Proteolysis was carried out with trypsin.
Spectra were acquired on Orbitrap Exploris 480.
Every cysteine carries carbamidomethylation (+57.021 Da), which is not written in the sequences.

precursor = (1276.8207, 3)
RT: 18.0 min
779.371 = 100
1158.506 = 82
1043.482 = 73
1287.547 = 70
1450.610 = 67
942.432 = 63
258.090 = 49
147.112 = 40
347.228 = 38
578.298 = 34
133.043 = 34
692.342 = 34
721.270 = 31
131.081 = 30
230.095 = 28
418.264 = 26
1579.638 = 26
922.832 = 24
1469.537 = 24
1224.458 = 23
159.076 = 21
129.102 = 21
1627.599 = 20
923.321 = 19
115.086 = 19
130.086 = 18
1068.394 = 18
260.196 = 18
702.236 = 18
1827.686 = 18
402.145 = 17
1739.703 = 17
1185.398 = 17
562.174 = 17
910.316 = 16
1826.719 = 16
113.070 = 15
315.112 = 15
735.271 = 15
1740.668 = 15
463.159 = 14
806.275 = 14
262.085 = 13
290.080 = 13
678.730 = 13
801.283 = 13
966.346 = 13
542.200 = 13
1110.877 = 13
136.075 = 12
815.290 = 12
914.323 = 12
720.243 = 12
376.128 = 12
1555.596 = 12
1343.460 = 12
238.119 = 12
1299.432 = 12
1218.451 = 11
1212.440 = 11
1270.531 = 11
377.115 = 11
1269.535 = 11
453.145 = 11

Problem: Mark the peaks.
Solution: 779.37 = y7; 1158.51 = y10; 1043.48 = y9; 1287.55 = y11; 1450.61 = y12; 942.43 = y8; 258.09 = int(PC); 147.11 = y1; 347.23 = y3; 578.30 = y5; 133.04 = immonium C(cam); 692.34 = y6; 131.08 = a2; 230.10 = int(PC-CO); 418.26 = y4; 1579.64 = y13; 159.08 = b2; 129.10 = y1-H2O; 1627.60 = b15; 130.09 = y1-NH3; 1068.39 = b10; 260.20 = y2; 702.24 = b7-H2O; 402.15 = int(PCGS); 562.17 = int(PCGSC); 1826.72 = y15; 315.11 = int(PCG); 463.16 = int(CTNS); 262.09 = int(CT); 290.08 = int(CE); 542.20 = b6-H2O; 136.08 = immonium Y; 720.24 = b7; 376.13 = int(CTN); 1343.46 = b12; 238.12 = b3-H2O; 1270.53 = y11-NH3; 1269.54 = y11-H2O; 453.15 = int(CEY)

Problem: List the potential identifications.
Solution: GTPCGSCPNHCDNGLCTNSCEYEDTYSNCASLK (secure, 99%)

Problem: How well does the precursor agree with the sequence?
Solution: Theory gives m/z 1276.8180; the error is then +2.1 ppm.

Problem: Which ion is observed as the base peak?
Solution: The peak at m/z 779.371 is assigned to y7, which represents the last 7 residues (SNCASLK), charge 1+.

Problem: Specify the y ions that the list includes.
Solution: y1, y2, y3, y4, y5, y6, y7, y8, y9, y10, y11, y12, y13 and y15.

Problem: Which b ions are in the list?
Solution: b2, b7, b10, b12 and b15.